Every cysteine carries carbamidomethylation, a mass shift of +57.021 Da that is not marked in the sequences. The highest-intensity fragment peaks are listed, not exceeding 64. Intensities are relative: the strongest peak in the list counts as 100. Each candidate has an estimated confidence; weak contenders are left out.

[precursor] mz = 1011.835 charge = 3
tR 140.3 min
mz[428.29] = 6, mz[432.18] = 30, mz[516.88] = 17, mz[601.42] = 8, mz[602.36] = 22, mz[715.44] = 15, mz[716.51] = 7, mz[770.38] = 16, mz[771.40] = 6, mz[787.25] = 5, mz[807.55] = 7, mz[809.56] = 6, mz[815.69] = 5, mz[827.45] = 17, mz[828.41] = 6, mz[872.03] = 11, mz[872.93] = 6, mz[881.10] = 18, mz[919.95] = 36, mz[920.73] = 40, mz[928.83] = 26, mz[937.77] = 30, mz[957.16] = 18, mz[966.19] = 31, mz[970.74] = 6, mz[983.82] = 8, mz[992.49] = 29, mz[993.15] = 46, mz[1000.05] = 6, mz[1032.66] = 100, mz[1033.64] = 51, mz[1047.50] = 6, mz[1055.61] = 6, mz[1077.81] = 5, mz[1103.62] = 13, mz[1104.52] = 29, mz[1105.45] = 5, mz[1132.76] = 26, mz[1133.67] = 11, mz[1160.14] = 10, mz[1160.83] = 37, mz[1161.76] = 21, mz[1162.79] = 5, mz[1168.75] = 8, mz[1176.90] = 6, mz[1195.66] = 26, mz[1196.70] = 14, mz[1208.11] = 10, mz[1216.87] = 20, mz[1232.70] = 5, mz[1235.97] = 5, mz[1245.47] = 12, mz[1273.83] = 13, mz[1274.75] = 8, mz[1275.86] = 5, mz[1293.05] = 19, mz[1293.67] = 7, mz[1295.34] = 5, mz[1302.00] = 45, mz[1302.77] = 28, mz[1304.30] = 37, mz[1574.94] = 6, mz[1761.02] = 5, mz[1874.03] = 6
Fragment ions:
| m/z | ion |
|---|---|
| 432.18 | y4 |
| 602.36 | y6 +GL |
| 715.44 | y7 +L |
| 1032.66 | y10 +P[Oxidation]GF |
| 516.88 | y10²⁺ |
| 1103.62 | y11 +A |
| 1160.83 | y12 +G |
| 1273.83 | y13 +L |
| 919.95 | y19²⁺ |
| 970.74 | y20²⁺ +T |
| 1055.61 | y22²⁺ +P[Oxidation]G |
| 1104.52 | y23²⁺ +P |
| 1132.76 | y24²⁺ +G |
| 428.29 | b5 |
| 770.38 | b9 |
| 827.45 | b10 +G |
| 1195.66 | b14 |
| 1761.02 | b20 |
| 881.10 | b20²⁺ |
| 1874.03 | b21 +L |
| 937.77 | b21²⁺ |
| 966.19 | b22²⁺ +G |
| 1160.14 | b26²⁺ |
| 1216.87 | b27²⁺ +L |
| 1245.47 | b28²⁺ +G |
| 1302.00 | b29²⁺ +L |
| 809.56 | b10-H2O |
| 815.69 | b19-H2O²⁺ |
| 872.03 | b20-H2O²⁺ |
| 928.83 | b21-H2O²⁺ |
| 957.16 | b22-H2O²⁺ |
| 992.49 | b23-H2O²⁺ |
| 1077.81 | b25-H2O²⁺ |
| 1293.05 | b29-H2O²⁺ |
| 716.51 | y7 isotope |
| 771.40 | b9 isotope |
| 828.41 | b10 isotope |
| 1033.64 | y10 isotope |
| 1161.76 | y12 isotope |
| 1196.70 | b14 isotope |
| 1274.75 | y13 isotope |
Likeliest peptide: GPSGEP[Oxidation]GTAGPP[Oxidation]GTP[Oxidation]GPQGILGAP[Oxidation]GFLGLP[Oxidation]GSR (prob. 30%)
Measured neutral mass: 3032.483 Da

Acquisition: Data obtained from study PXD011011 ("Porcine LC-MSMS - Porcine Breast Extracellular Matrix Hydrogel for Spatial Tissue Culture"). Sampled organism(s): Sus scrofa domesticus. The proteins were cleaved with trypsin. Acquired on LTQ Orbitrap Elite. Low-resolution MS/MS; allow 0.5 m/z on fragment masses.